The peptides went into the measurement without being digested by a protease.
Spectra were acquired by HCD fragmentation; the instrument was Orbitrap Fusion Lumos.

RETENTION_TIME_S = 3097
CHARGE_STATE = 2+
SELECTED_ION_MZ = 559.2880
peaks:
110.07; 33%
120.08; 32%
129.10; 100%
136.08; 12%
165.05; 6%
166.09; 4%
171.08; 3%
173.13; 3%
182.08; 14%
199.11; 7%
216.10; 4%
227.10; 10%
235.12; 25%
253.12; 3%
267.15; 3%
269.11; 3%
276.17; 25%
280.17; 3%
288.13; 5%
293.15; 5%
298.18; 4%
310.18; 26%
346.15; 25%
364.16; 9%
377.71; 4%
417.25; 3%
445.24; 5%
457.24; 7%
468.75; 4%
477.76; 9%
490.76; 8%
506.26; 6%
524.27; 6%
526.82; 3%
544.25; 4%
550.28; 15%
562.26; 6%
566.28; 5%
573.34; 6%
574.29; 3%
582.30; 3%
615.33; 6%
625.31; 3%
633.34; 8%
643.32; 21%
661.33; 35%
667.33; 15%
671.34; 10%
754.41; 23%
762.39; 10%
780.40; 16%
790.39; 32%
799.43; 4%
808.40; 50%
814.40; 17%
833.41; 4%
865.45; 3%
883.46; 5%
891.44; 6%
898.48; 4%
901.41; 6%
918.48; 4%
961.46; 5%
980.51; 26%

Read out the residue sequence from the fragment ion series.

Since the precursor at m/z 559.2880 has charge 2+, its neutral mass is 1116.561 Da.

Reading the y ions from the C-terminus, with water plus a proton (19.018) as the start:
y1 182.08: +163.06 = Y
y2 310.18: +128.10 = K
y3 457.24: +147.06 = F
y ion 754.41: +297.17 = a gap (residues unknown)
y ion 883.46: +129.05 = E
y ion 980.51: +97.05 = P
Final y -> MH+: 137.06 = H

Beginning at a proton (1.007), read the b ions from the N-terminus:
b2 235.12: +234.11 = a gap that fits A + Y, or F + S, or H + P (order open)
b3 364.16: +129.04 = E
b5 562.26: +198.10 = a gap that fits P + T (order open)
b6 661.33: +99.07 = V
b7 808.40: +147.07 = F
Between the last b ion and the whole peptide (MH+ - H2O): 291.16 = a gap that fits K + Y (order open)

The steps fix HPE<gap 198.10>VFKY, where a mass stands for residues that they leave open.

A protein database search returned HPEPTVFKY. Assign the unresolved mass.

PT weighs 198.100, for the gap of 198.10.
Whole peptide: calculated 1116.560 Da, measured 1116.561.

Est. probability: 0.99
Peak labels: 110.07 H immonium, 120.08 F immonium, 136.08 Y immonium, 182.08 y1, 199.11 internal-PT, 227.10 internal-PE, 235.12 b2, 276.17 internal-FK, 280.17 internal-PTV-H2O, 293.15 y2-NH3, 298.18 internal-PTV, 310.18 y2, 346.15 b3-H2O, 364.16 b3, 377.71 y6 2+, 445.24 internal-PTVF, 457.24 y3, 468.75 b8 2+, 490.76 y8 2+, 524.27 internal-PEPTV, 544.25 b5-H2O, 550.28 prec-H2O 2+, 562.26 b5, 573.34 internal-PTVFK, 633.34 a6, 643.32 b6-H2O, 661.33 b6, 671.34 internal-PEPTVF, 754.41 y6, 780.40 a7, 790.39 b7-H2O, 808.40 b7, 865.45 y7-H2O, 883.46 y7, 918.48 b8-H2O, 980.51 y8